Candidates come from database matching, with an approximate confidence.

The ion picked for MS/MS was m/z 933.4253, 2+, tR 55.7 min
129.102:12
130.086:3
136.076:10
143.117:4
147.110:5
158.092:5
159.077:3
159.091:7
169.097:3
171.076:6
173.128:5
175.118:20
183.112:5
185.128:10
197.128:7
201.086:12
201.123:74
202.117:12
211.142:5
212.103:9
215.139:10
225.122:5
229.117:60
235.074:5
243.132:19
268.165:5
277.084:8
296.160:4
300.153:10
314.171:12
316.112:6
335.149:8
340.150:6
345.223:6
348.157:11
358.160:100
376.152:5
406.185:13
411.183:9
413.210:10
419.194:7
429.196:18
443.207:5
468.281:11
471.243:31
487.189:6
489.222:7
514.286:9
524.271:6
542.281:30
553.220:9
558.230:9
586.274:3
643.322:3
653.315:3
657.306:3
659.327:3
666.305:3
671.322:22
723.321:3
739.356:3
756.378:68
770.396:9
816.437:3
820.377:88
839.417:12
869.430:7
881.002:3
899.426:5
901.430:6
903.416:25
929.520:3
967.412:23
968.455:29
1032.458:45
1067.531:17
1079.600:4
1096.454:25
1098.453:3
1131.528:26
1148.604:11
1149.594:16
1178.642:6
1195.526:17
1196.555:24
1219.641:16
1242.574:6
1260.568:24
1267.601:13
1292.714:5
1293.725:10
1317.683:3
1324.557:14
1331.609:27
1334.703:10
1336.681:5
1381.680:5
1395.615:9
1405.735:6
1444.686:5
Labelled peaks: 158.092: y1-NH3+, 175.118: y1+, 185.128: internal-LA, 201.086: internal-AE, 201.123: a2+, 215.139: internal-IE-CO, 225.122: internal-IE-H2O, 229.117: b2+, 243.132: internal-IE, 268.165: internal-PGL, 277.084: internal-EM[Oxidation], 296.160: internal-ELA-H2O, 300.153: internal-AEV, 314.171: internal-ELA, 335.149: y2+, 340.150: b3-H2O+, 358.160: b3+, 376.152: internal-VEM[Oxidation], 406.185: y3+, 429.196: internal-AEVE, 471.243: b4+, 489.222: y4-CH4SO+, 514.286: a5+, 524.271: b5-H2O+, 542.281: b5+, 553.220: y4+, 653.315: b6-H2O+, 659.327: y6-CH4SO+, 666.305: y5+, 671.322: b6+, 723.321: y6+, 756.378: y7-CH4SO+, 770.396: b7+, 820.377: y7+, 899.426: b8+, 903.416: y8-CH4SO+, 967.412: y8+, 1032.458: y9-CH4SO+, 1096.454: y9+, 1131.528: y10-CH4SO+, 1195.526: y10+, 1260.568: y11-CH4SO+, 1324.557: y11+, 1331.609: y12-CH4SO+, 1444.686: y13-CH4SO+
Shortlist:
  DIELAEVEM[Oxidation]PGLM[Oxidation]AC[Carbamidomethyl]R	99%
Monoisotopic mass: 1864.8369 Da; Mass error: -0.5 ppm; Precursor neutral mass: 1864.836 Da; Residues whose order the peaks leave open: D1-I2

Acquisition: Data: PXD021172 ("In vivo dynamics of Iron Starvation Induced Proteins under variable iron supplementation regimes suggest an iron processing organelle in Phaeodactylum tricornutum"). Species: Phaeodactylum tricornutum. Protein cleavage by trypsin. Mass spectrometer: Q Exactive Plus.